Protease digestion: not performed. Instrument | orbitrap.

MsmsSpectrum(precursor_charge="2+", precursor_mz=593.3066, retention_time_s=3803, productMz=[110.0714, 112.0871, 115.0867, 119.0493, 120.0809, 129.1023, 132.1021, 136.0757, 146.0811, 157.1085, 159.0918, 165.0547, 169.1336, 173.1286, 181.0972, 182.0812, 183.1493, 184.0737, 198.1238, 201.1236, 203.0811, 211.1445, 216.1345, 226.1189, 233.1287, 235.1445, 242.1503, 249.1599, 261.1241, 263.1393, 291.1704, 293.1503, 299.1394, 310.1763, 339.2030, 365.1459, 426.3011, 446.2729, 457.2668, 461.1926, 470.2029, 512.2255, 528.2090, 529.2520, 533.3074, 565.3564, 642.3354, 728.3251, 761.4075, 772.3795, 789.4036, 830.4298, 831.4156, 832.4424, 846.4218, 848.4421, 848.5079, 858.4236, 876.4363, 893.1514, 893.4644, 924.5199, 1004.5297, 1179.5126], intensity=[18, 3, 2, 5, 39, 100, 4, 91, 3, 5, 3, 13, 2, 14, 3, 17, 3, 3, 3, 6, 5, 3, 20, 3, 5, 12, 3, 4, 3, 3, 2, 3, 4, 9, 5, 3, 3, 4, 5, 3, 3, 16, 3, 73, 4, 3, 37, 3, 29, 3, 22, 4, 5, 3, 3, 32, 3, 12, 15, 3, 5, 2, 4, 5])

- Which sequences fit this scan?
  RWADIFSKY
Conf.: firm
Lower-ranked matches: -

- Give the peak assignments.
  immonium R-NH3 at 112.0871; immonium F at 120.0809; immonium Y at 136.0757; immonium W at 159.0918; y1 at 182.0812; int(SK-H2O) at 198.1238; int(SK) at 216.1345; y2-NH3 at 293.1503; y2 at 310.1763; b4-NH3 at 512.2255; b4 at 529.2520; b5 at 642.3354; a6 at 761.4075; b6 at 789.4036; a7 at 848.4421; b7-H2O at 858.4236; b7 at 876.4363; b8 at 1004.5297

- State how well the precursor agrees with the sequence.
  Error in ppm: +0.7 (calculated m/z 593.3062).